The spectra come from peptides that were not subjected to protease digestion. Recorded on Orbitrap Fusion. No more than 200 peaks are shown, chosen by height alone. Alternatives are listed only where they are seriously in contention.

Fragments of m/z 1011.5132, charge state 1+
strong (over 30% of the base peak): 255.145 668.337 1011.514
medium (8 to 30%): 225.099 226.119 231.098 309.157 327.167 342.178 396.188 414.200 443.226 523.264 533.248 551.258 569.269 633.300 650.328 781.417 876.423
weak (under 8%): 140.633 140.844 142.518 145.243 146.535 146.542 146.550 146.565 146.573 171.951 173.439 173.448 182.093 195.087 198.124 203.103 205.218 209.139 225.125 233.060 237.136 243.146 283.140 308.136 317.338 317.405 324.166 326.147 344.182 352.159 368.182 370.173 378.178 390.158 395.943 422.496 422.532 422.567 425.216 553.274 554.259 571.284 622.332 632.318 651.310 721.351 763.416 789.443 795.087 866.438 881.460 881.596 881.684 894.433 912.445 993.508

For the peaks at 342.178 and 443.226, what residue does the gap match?
They sit 101.048 apart, and that matches threonine (T) (residue mass 101.048).

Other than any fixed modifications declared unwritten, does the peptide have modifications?
No, none.

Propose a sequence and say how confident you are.
- TELPQTSHV (confidence 99%)

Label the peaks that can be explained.
198.124 (int. PQ-CO); 203.103 (a2); 225.099 (int. SH); 226.119 (int. PQ); 231.098 (b2); 237.136 (y2-H2O); 255.145 (y2); 308.136 (int. TSH-H2O); 309.157 (int. PQT-H2O); 324.166 (y3-H2O); 326.147 (int. TSH); 327.167 (int. PQT); 342.178 (y3); 344.182 (b3); 414.200 (int. PQTS); 425.216 (y4-H2O); 443.226 (y4); 551.258 (int. PQTSH); 553.274 (y5-H2O); 554.259 (y5-NH3); 571.284 (y5); 650.328 (y6-H2O); 651.310 (y6-NH3); 668.337 (y6); 763.416 (y7-H2O); 781.417 (y7); 866.438 (a8); 876.423 (b8-H2O); 894.433 (b8); 993.508 (prec-H2O); 1011.514 (prec)

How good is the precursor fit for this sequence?
Calculation gives m/z 1011.5106, hence an error of +2.6 ppm.

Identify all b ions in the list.
b2, b3 and b8.